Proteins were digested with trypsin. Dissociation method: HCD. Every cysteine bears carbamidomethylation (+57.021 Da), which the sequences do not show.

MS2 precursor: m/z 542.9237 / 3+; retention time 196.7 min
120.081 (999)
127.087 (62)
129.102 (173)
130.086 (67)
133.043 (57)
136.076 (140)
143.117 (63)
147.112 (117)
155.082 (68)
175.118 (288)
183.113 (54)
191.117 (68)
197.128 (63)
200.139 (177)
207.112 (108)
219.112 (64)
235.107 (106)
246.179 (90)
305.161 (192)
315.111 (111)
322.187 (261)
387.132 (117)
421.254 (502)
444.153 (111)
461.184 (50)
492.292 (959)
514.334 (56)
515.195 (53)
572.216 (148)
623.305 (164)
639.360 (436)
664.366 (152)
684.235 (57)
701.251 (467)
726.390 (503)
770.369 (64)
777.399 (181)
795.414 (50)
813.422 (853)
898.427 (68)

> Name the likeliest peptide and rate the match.
GPCEQELSSFAVFR
Posterior probability: 99%
Not ruled out: none found

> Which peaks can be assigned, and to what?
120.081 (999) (imm(F))
127.087 (62) (a(2))
129.102 (173) (unknown)
130.086 (67) (unknown)
133.043 (57) (imm(C(cam)))
136.076 (140) (unknown)
143.117 (63) (unknown)
147.112 (117) (unknown)
155.082 (68) (b(2))
175.118 (288) (y(1))
183.113 (54) (unknown)
191.117 (68) (int(FA-CO))
197.128 (63) (unknown)
200.139 (177) (unknown)
207.112 (108) (int(SF-CO))
219.112 (64) (int(FA))
235.107 (106) (int(SF))
246.179 (90) (unknown)
305.161 (192) (y(2)-NH3)
315.111 (111) (b(3))
322.187 (261) (y(2))
387.132 (117) (int(PCE))
421.254 (502) (y(3))
444.153 (111) (b(4))
461.184 (50) (unknown)
492.292 (959) (y(4))
514.334 (56) (unknown)
515.195 (53) (unknown)
572.216 (148) (b(5))
623.305 (164) (unknown)
639.360 (436) (y(5))
664.366 (152) (unknown)
684.235 (57) (unknown)
701.251 (467) (b(6))
726.390 (503) (y(6))
770.369 (64) (unknown)
777.399 (181) (unknown)
795.414 (50) (y(7)-H2O)
813.422 (853) (y(7))
898.427 (68) (unknown)